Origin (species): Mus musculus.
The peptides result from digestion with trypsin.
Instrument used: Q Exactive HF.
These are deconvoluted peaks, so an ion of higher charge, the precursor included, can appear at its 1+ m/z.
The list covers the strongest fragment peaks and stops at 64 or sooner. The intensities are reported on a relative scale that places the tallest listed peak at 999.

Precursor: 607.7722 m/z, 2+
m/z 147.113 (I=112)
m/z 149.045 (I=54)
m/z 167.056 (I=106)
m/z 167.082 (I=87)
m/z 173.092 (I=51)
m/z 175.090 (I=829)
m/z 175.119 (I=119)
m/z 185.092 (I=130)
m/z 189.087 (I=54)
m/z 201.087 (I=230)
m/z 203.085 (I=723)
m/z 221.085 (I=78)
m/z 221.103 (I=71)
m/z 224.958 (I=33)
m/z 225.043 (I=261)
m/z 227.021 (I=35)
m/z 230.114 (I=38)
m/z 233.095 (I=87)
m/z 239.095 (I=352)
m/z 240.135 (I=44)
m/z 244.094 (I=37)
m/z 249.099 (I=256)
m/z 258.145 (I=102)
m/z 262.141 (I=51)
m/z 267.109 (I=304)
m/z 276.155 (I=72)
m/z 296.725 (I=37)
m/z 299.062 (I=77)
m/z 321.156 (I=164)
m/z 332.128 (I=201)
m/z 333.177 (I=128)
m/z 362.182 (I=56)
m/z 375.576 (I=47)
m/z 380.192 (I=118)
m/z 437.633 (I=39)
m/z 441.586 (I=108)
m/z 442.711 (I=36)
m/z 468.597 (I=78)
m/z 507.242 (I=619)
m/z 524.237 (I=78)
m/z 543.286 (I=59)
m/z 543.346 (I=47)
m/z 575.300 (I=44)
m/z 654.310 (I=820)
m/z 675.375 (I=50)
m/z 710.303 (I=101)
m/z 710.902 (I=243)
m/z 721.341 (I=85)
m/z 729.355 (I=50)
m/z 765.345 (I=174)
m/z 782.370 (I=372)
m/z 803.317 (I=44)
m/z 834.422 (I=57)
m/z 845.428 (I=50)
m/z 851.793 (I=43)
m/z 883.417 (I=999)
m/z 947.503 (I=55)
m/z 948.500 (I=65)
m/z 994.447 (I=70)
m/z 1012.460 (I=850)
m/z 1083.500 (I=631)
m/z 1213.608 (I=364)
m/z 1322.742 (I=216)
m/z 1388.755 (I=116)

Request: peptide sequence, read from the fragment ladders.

Since the precursor at m/z 607.7722 has charge 2+, its neutral mass is 1213.530 Da.

We read the y series from the C-terminus, starting from water plus a proton (19.018):
y1 147.113: +128.095 = K
y2 276.155: +129.042 = E
y3 333.177: +57.022 = G
y5 507.242: +174.065 = possibly A + C, or S + S (order not shown)
y6 654.310: +147.068 = F
y7 782.370: +128.060 = Q
y8 883.417: +101.047 = T
y9 1012.460: +129.043 = E
y10 1083.500: +71.040 = A
End of the y ladder to MH+: 131.04 = M

In the b series, reading runs from the N-terminus and begins at a proton (1.007):
b2 203.085: +202.078 = possibly A + M, or C + V, or D + S, or T + T (order not shown)
b3 332.128: +129.043 = E

So far the sequence reads MAETQF[174.065]GEK, with masses in place of the unread parts.

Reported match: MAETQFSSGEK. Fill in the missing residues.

SS accounts for the 174.065 gap (calc. 174.064).
Calculated mass 1213.529 Da; observed 1213.530 Da.

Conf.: secure, 99%
Fragment ions:
147.113 → y1
276.155 → y2
333.177 → y3
507.242 → y5
654.310 → y6
782.370 → y7
883.417 → y8
1012.460 → y9
1083.500 → y10
203.085 → b2
332.128 → b3
258.145 → y2-H2O
765.345 → y7-NH3
994.447 → y9-H2O
175.090 → a2
173.092 → int. AE-CO
201.087 → int. AE
230.114 → int. TQ